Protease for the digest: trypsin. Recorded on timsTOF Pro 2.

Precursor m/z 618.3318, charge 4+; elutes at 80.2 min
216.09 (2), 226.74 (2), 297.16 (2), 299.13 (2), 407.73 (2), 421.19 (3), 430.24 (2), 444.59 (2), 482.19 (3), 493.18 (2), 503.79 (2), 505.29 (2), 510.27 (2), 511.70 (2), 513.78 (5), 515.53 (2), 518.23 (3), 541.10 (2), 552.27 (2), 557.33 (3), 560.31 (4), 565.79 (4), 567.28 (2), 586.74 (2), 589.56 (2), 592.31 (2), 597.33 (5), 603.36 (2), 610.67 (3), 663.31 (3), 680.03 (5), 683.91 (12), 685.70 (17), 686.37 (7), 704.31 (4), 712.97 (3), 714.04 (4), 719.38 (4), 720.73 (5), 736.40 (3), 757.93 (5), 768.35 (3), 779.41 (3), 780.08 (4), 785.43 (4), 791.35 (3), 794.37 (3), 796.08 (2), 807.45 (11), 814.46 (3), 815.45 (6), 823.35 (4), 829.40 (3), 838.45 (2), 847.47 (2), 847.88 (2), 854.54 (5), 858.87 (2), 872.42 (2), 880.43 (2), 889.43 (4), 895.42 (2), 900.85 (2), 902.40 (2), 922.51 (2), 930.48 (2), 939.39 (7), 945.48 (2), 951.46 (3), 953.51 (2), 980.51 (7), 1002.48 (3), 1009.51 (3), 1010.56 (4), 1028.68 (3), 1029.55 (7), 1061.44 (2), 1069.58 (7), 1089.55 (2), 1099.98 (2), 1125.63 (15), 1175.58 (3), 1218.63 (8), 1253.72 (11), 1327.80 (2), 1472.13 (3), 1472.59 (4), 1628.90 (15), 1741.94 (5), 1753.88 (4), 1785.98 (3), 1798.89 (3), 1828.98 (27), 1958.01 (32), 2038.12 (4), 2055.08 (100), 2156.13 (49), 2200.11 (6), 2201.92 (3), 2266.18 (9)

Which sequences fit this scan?
VSQTPESLDFLKVPDQGAAGVRR (prob. 0.99)

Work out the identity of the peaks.
297.16: b3-H2O, 505.29: y14³⁺, 513.78: y10²⁺, 683.91: y13²⁺, 685.70: y19³⁺, 719.38: y20³⁺, 814.46: y8, 1009.51: y10-NH3, 1069.58: y20-H2O²⁺, 1125.63: y11, 1253.72: y12, 1628.90: y15, 1741.94: y16, 1828.98: y17, 1958.01: y18, 2055.08: y19, 2156.13: y20, 2266.18: y21-H2O

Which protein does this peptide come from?
Unconventional myosin-Ie (MYO1E, Q12965), residues 1008 to 1030.